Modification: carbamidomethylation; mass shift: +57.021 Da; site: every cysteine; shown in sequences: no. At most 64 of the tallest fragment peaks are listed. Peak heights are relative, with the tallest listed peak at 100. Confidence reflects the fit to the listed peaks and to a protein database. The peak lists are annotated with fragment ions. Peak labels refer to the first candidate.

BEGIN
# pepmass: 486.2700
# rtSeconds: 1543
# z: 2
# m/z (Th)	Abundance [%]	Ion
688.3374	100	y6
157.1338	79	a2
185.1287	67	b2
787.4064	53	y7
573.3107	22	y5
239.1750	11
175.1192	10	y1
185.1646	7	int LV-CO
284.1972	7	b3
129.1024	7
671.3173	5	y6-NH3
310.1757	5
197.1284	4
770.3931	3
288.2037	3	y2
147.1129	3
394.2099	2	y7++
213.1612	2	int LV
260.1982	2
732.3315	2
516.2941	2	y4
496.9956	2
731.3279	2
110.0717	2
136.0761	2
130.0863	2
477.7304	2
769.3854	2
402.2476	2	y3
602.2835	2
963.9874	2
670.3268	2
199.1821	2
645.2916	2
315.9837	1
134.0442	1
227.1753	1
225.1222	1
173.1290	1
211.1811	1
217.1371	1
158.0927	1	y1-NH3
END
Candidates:
1) ALVN(+0.98)GNNIR (confidence 0.90)
Theoretical neutral mass: 970.5196 Da
Mass error: +6.0 ppm
Bonds covered: 7 of 8
Residues the ladder does not order: A1-L2

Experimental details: The material is from Homo sapiens. Fragmentation mode: HCD.